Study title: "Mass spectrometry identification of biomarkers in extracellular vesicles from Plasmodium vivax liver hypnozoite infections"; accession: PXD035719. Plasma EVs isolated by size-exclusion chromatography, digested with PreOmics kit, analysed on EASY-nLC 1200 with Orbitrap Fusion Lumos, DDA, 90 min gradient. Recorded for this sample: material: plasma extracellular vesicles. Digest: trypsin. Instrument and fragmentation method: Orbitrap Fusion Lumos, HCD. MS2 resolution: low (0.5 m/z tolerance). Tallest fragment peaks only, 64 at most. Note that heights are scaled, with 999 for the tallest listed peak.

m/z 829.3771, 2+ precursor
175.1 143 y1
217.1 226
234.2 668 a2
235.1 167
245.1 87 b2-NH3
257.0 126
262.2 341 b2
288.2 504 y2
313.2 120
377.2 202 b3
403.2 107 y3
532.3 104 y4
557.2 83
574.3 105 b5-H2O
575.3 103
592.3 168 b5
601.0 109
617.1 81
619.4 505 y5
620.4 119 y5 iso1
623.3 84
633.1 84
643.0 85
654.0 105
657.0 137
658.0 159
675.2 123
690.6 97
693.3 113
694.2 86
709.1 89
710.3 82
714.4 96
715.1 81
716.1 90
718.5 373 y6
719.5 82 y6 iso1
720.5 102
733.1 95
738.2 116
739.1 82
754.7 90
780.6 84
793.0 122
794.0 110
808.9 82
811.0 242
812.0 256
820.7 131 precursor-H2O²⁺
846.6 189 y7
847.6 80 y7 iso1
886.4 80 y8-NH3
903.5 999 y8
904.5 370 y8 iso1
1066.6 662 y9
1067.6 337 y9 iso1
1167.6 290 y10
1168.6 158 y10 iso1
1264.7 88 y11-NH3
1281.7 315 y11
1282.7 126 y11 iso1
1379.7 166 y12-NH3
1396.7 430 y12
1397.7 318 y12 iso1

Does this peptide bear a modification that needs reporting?
No.

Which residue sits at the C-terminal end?
That is arginine (R).

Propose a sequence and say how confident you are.
NFDNTYGQVSEDLR, probability 99%